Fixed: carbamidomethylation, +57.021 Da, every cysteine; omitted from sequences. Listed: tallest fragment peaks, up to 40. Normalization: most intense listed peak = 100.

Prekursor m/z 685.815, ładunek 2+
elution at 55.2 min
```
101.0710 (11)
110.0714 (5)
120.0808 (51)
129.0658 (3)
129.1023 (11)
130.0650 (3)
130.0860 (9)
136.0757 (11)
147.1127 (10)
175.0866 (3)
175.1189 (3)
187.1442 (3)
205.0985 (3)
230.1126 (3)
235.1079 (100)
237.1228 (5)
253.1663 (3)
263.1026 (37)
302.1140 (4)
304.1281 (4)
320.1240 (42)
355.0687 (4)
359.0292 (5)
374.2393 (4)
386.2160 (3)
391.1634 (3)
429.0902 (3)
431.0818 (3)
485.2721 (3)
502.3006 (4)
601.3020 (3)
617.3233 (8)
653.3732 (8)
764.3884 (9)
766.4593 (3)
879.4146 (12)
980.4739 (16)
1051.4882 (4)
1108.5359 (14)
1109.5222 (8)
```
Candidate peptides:
1. DFGATDFDQNIK: 99%
Chemical formula: C60H87N15O22; Matched intensity: 81%; Cleavages seen: 9 of 11; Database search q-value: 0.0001; Observed mass: 1369.615 Da; Residues whose order the peaks leave open: D1-F2, N10-I11
Fragment matches: imm(Q) at 101.0710, imm(F) at 120.0808, GA internal at 129.0658, y(1)-H2O at 129.1023, y(1)-NH3 at 130.0860, y(1) at 147.1127, FG internal at 205.0985, GAT internal at 230.1126, a(2) at 235.1079, b(2) at 263.1026, b(3)-H2O at 302.1140, b(3) at 320.1240, y(3) at 374.2393, b(4) at 391.1634, y(4)-NH3 at 485.2721, y(4) at 502.3006, y(5) at 617.3233, y(6) at 764.3884, y(7) at 879.4146, y(8) at 980.4739, y(9) at 1051.4882, y(10) at 1108.5359

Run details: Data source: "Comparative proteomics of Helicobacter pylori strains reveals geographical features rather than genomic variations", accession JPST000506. Sample conditions: organism: Helicobacter pylori. Digestion was done with trypsin.